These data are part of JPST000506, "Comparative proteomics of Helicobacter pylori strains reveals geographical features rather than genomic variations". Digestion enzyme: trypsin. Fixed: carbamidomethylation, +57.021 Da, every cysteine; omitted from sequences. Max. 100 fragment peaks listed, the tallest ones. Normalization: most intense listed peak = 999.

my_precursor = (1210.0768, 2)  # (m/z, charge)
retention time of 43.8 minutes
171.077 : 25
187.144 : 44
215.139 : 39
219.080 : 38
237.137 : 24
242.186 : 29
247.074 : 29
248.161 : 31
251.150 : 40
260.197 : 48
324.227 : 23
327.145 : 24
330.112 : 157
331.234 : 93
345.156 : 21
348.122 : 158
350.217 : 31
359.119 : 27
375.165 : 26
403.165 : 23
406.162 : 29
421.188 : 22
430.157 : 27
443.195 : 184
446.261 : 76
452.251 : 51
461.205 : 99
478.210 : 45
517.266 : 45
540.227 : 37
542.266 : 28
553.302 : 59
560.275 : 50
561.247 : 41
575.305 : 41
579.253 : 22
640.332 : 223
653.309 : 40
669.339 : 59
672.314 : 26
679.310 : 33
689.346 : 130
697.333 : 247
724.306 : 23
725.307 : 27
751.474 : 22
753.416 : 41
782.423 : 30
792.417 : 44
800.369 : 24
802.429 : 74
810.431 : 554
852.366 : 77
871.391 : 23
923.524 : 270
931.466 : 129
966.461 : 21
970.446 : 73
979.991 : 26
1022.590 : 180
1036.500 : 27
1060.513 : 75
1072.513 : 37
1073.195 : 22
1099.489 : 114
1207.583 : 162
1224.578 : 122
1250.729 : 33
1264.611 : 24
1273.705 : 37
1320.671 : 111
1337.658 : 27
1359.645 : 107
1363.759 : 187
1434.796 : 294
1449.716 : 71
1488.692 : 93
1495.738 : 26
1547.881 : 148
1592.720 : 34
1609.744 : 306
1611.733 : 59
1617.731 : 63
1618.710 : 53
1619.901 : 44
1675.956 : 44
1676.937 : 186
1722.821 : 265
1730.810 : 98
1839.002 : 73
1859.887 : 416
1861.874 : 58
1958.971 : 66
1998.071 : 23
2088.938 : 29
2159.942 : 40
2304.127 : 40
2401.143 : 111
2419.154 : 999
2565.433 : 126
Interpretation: DMTIVHLCEIFEEINEDALK - 99%
PTMs: only the fixed ones | Elemental formula: C105H167N25O36S2 | Calculated mass: 2418.1447 Da | Backbone bonds with an ion: 18 of 19 | Observed mass: 2418.139 Da | Order taken from the database: L19-K20
Marked peaks: 187.144 internal TI-CO, 215.139 internal TI, 219.080 a(2)+, 237.137 internal VH, 242.186 y(2)-H2O+, 247.074 b(2)+, 251.150 internal HL, 260.197 y(2)+, 330.112 b(3)-H2O+, 331.234 y(3)+, 348.122 b(3)+, 350.217 internal IVH, 359.119 internal NED, 403.165 internal LCE, 406.162 internal FEE, 430.157 internal NEDA, 443.195 b(4)-H2O+, 446.261 y(4)+, 461.205 b(4)+, 540.227 internal HLCE, 542.266 b(5)-H2O+, 560.275 b(5)+, 575.305 y(5)+, 669.339 a(6)+, 672.314 y(6)-NH3+, 689.346 y(6)+, 697.333 b(6)+, 792.417 b(7)-H2O+, 800.369 b(13)-H2O++, 802.429 y(7)+, 931.466 y(8)+, 970.446 b(8)+, 979.991 y(16)++, 1060.513 y(9)+, 1099.489 b(9)+, 1207.583 y(10)+, 1320.671 y(11)+, 1359.645 b(11)+, 1449.716 y(12)+, 1488.692 b(12)+, 1592.720 y(13)-NH3+, 1609.744 y(13)+, 1617.731 b(13)+, 1722.821 y(14)+, 1730.810 b(14)+, 1859.887 y(15)+, 1958.971 y(16)+, 2088.938 b(17)+, 2159.942 b(18)+, 2304.127 y(19)+, 2419.154 parent+